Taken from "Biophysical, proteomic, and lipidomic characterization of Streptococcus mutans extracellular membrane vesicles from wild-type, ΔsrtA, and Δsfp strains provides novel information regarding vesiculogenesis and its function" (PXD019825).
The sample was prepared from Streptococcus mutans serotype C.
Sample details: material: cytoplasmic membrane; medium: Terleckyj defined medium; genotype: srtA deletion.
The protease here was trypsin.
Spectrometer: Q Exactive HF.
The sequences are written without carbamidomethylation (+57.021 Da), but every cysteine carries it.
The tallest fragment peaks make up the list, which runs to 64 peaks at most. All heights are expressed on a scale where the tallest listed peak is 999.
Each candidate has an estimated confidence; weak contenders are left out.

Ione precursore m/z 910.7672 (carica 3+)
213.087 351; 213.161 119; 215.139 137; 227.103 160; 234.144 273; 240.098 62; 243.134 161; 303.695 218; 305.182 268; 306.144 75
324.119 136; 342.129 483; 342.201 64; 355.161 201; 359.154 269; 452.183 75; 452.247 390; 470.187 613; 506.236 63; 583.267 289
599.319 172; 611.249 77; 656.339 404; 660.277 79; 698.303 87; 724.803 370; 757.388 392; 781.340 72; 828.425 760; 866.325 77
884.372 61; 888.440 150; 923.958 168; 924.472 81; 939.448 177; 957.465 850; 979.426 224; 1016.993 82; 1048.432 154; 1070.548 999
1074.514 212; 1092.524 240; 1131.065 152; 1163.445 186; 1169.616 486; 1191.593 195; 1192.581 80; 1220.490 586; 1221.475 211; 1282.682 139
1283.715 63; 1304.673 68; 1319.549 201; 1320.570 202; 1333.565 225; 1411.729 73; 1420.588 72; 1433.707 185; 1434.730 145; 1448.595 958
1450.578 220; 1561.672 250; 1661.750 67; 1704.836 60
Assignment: DPEQIDWAADGVEIVLEATGFFASK plus a sodium ion in place of a proton (+21.982 Da), site not determined
Conf.: strong, 90%
Source protein: Glyceraldehyde-3-phosphate dehydrogenase (gapC, Q8DVV3)
Protein positions: 79-103
Organism: Streptococcus mutans
Measured neutral mass: 2729.280 Da
Fragment assignments:
1070.548 y10
1448.595 b13
957.465 y9
828.425 y8
470.187 b4
1220.490 b11
1169.616 y11
342.129 b3
656.339 y6
757.388 y7
452.247 y4
213.087 b2
583.267 b5
234.144 y2
359.154 EATG internal
305.182 y3
1561.672 b14
1074.514 y20²⁺
355.161 PEQ internal
1319.549 b12
1163.445 b10
939.448 y9-H2O
599.319 y5
923.958 y18²⁺
243.134 EI internal
227.103 PE internal
1131.065 y21²⁺
888.440 y17²⁺
1282.682 y12
215.139 EI-CO internal
324.119 b3-H2O
213.161 IV internal
698.303 b6
1016.993 y19²⁺
452.183 b4-H2O
306.144 TGF internal
1411.729 y13
1420.588 a13
342.201 VEI internal
884.372 b7
1704.836 y16